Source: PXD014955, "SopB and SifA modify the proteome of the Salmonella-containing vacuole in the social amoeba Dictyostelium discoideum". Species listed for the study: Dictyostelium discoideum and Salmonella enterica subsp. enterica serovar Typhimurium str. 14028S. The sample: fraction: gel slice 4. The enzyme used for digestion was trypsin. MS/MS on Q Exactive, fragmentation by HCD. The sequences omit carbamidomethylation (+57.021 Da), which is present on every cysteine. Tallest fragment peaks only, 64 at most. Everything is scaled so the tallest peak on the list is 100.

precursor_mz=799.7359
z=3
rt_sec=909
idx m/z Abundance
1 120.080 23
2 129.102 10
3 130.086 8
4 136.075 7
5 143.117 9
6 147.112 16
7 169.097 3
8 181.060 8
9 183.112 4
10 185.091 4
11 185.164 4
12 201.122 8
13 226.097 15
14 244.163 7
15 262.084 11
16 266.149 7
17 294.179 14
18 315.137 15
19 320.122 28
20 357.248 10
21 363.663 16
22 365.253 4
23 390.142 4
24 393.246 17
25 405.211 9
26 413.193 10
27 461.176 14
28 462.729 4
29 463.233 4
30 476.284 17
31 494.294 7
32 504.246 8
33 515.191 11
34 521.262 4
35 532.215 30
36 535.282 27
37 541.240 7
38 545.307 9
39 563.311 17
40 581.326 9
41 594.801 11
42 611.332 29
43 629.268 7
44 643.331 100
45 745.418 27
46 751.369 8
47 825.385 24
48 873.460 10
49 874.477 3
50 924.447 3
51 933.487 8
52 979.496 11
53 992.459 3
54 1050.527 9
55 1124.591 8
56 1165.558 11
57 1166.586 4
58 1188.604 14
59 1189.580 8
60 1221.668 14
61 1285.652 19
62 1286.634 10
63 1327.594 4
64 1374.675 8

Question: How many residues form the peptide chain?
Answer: 24 residues.

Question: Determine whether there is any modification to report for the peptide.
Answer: Yes. To report: oxidation on M2 and oxidation on M15.

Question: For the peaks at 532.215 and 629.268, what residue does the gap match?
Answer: A residue mass of 97.053, that of proline (P), matches the observed gap of 97.053.

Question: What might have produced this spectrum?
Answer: NM[Oxidation]QAAPPVVTSPPAM[Oxidation]GAPLPSGFK (confident, 99%)

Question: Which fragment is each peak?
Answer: 147.112 -> y1; 294.179 -> y2; 535.282 -> y5; 745.418 -> y7; 1188.604 -> y12; 594.801 -> y12(2+); 1285.652 -> y13; 643.331 -> y13(2+); 933.487 -> y19(2+); 262.084 -> b2; 390.142 -> b3; 461.176 -> b4; 532.215 -> b5; 629.268 -> b6; 825.385 -> b8; 924.447 -> b9; 129.102 -> y1-H2O; 130.086 -> y1-NH3; 611.332 -> y13-CH4SO(2+); 515.191 -> b5-NH3; 169.097 -> internal AP; 183.112 -> internal VT-H2O; 185.091 -> internal SP; 201.122 -> internal VT; 266.149 -> internal APP; 393.246 -> internal PPVV; 494.294 -> internal PPVVT; 541.240 -> internal PPAM[Oxidation]GA; 581.326 -> internal PPVVTS; 120.080 -> imm. F

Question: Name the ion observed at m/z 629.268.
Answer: Ion b6 is the peak at m/z 629.268: the first 6 residues (NMQAAP), charge 1+.

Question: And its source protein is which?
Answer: Eukaryotic translation initiation factor 2A (eif2a, Q54PV7, Dictyostelium discoideum), residues 487 to 510.